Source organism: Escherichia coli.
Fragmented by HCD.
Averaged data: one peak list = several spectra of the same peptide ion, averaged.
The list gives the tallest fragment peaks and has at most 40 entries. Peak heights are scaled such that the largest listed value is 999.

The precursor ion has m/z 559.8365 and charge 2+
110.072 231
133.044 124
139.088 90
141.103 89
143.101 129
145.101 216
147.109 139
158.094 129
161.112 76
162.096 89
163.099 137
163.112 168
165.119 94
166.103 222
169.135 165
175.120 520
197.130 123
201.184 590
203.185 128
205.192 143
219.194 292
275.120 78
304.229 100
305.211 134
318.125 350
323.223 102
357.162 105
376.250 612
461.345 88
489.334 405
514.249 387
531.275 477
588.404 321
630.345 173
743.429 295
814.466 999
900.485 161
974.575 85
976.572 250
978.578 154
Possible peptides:
1. (itraq8)-ALVPVC(cam)R - 99%
Modified residues: an iTRAQ 8-plex tag on the N-terminus and carbamidomethylation on C6; Calculated mass: 1117.6585 Da; Protein match: Asparagine synthetase B [glutamine-hydrolyzing] (asnB, P22106); Residues: 164-170; Protein's organism: Escherichia coli
Peak assignments: 133.04 -> immonium C(cam), 158.09 -> y1-17, 169.14 -> int. VP-28, 175.12 -> y1, 197.13 -> int. VP, 305.21 -> tag ion, 318.13 -> y2-17, 357.16 -> int. PVC(cam), 376.25 -> b1, 461.35 -> a2, 489.33 -> b2, 514.25 -> y4-17, 531.28 -> y4, 588.40 -> b3, 630.35 -> y5, 743.43 -> y6